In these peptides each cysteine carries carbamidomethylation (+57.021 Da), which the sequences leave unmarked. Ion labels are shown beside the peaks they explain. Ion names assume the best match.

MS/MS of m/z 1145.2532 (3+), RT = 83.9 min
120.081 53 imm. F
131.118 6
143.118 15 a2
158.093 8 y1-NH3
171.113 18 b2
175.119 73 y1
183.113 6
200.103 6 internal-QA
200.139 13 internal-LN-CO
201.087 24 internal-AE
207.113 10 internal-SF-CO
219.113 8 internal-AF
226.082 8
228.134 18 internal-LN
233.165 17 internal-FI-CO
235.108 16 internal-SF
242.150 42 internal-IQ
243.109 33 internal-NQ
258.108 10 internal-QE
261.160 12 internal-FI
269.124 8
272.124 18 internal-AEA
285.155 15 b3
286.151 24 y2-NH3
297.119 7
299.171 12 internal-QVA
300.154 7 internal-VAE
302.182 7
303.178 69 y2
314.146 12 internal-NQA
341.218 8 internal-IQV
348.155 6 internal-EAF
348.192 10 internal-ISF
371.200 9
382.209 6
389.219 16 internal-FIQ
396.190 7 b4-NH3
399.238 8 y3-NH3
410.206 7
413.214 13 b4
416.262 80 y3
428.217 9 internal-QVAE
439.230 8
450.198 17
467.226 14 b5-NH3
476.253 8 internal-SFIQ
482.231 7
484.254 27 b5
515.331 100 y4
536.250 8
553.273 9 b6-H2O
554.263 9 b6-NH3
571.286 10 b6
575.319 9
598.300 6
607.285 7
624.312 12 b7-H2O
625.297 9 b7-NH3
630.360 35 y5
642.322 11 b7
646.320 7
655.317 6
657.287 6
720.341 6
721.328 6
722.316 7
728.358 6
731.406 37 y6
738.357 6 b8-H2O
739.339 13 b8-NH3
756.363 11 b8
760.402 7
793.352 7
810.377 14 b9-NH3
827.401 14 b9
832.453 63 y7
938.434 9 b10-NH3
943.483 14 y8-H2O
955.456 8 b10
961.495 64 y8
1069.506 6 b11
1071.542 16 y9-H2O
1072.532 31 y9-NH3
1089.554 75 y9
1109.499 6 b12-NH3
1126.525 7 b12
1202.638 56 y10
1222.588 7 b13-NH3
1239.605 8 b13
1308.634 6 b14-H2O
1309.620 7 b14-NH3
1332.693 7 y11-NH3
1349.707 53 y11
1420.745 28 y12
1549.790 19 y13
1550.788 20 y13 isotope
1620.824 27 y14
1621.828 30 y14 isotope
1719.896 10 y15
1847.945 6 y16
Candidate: GLNQASANAQNGISFIQVAEAFLQETTDVIQR [99%]
Modified residues: none
Calculated monoisotopic mass: 3432.7274 Da
Precursor mass error: +3.0 ppm
Intensity explained: 90%
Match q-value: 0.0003
Protein match: Flagellin (TDE_1004, Q73NZ6)
Protein positions: 58-89
Taxon: Treponema denticola
Observed mass: 3432.738 Da
Residues whose order the peaks leave open: G1-L2, S14-I16

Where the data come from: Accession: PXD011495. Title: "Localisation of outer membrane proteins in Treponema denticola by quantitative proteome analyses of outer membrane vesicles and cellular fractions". The sample under study is from Treponema denticola ATCC 35405. Experimental condition: strain: ATCC 35405. Protein digestion was performed with trypsin. The instrument was Q Exactive, and the fragmentation method was HCD.